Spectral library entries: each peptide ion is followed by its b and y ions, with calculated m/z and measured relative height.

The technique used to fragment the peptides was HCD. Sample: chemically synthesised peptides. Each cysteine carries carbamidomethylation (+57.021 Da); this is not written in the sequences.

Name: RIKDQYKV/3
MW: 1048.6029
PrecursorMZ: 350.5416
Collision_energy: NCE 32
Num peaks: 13
118.086 360 y1
246.181 300 y2
257.161 340 b4 2+
270.192 829 b2
321.190 70 b5 2+
398.287 360 b3
402.722 70 b6 2+
409.245 110 y3
466.769 120 b7 2+
513.314 999 b4
641.373 509 b5
652.330 50 y5
804.436 180 b6

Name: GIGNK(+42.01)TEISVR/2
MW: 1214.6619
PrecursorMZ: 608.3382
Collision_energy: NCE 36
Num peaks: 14
171.113 170 b2
175.119 230 y1
228.134 60 b3
274.187 70 y2
342.177 200 b4
361.219 380 y3
437.753 60 y7 2+
474.303 360 y4
512.283 40 b5
603.346 460 y5
704.394 999 y6
874.499 300 y7
988.542 100 y8
1045.564 569 y9

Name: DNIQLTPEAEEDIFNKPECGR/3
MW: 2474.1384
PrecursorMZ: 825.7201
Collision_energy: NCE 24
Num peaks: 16
175.119 30 y1
230.077 490 b2
343.161 240 b3
471.220 110 b4
584.304 140 b5
618.266 130 y5
685.352 60 b6
746.361 20 y6
782.857 40 y13 2+
895.904 999 y15 2+
946.428 779 y16 2+
1002.970 609 y17 2+
1007.473 40 y8
1067.000 410 y18 2+
1120.557 30 y9
1123.542 70 y19 2+

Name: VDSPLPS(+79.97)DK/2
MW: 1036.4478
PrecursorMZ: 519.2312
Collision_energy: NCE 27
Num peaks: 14
147.113 110 y1
215.103 999 b2
262.140 40 y2
302.135 360 b3
320.141 20 y5 2+
368.667 180 y6 2+
399.187 30 b4
412.184 240 y7 2+
429.138 50 y3
512.271 100 b5
526.191 370 y4
736.328 579 y6
823.360 569 y7
938.387 280 y8

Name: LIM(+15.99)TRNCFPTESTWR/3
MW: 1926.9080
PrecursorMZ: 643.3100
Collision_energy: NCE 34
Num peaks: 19
159.091 60 immonium W
175.119 220 y1
227.175 180 b2
374.211 60 b3
438.714 160 y7 2+
453.220 80 b7 2+
549.278 210 y4
678.321 260 y5
727.336 60 y11 2+
745.403 60 b6
777.860 140 y12 2+
779.368 270 y6
851.377 420 y13 2+
876.421 999 y7
877.405 270 b14 2+
905.433 100 b7
907.919 70 y14 2+
1023.489 70 y8
1052.502 50 b8

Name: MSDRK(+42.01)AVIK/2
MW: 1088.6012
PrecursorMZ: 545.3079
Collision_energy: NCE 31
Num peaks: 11
147.113 529 y1
260.197 310 y2
330.660 30 b5 2+
366.179 170 b6 2+
378.758 90 y6 2+
415.713 130 b7 2+
479.788 40 y8 2+
731.350 260 b6
830.419 999 b7
943.503 549 b8
958.568 60 y8

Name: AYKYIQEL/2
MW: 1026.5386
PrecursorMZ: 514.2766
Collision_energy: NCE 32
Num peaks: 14
132.102 999 y1
235.108 225 b2
261.145 113 y2
363.203 197 b3
384.208 70 b6 2+
389.203 98 y3
448.729 28 b7 2+
526.266 732 b4
639.350 563 b5
665.350 42 y5
767.409 295 b6
793.445 563 y6
896.451 183 b7
956.509 70 y7

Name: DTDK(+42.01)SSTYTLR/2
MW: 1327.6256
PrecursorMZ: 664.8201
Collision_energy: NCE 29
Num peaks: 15
175.119 110 y1
217.082 90 b2
288.203 60 y2
332.109 20 b3
389.251 120 y3
499.269 60 y8 2+
502.214 110 b4
552.314 130 y4
556.783 30 y9 2+
589.246 30 b5
653.362 130 y5
740.394 519 y6
827.426 999 y7
997.531 190 y8
1112.558 190 y9

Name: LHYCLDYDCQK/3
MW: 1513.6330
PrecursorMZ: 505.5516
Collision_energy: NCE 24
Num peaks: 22
147.113 80 y1
218.105 20 y3 2+
251.150 200 b2
275.171 50 y2
275.618 30 y4 2+
287.626 90 b4 2+
344.168 60 b5 2+
357.150 260 y5 2+
401.681 240 b6 2+
414.214 140 b3
414.663 40 y6 2+
435.202 350 y3
471.205 10 y7 2+
540.726 10 b8 2+
550.229 749 y4
551.221 180 y8 2+
574.244 989 b4
687.328 260 b5
713.292 999 y5
802.355 500 b6
828.319 539 y6
965.419 20 b7

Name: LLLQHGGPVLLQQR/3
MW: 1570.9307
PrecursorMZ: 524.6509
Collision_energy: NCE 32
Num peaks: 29
175.119 110 y1
216.122 10 y3 2+
227.175 340 b2
272.664 70 y4 2+
303.178 170 y2
329.206 30 y5 2+
340.259 20 b3
360.214 40 b7 2+
408.740 60 b8 2+
427.266 40 y7 2+
431.236 659 y3
458.274 60 b9 2+
514.816 10 b10 2+
544.320 999 y4
552.817 839 y10 2+
605.377 40 b5
616.847 60 y11 2+
657.404 689 y5
662.398 50 b6
673.389 509 y12 2+
719.420 240 b7
729.931 290 y13 2+
756.473 100 y6
853.525 110 y7
910.547 120 y8
915.541 320 b9
967.568 310 y9
1028.625 110 b10
1104.627 120 y10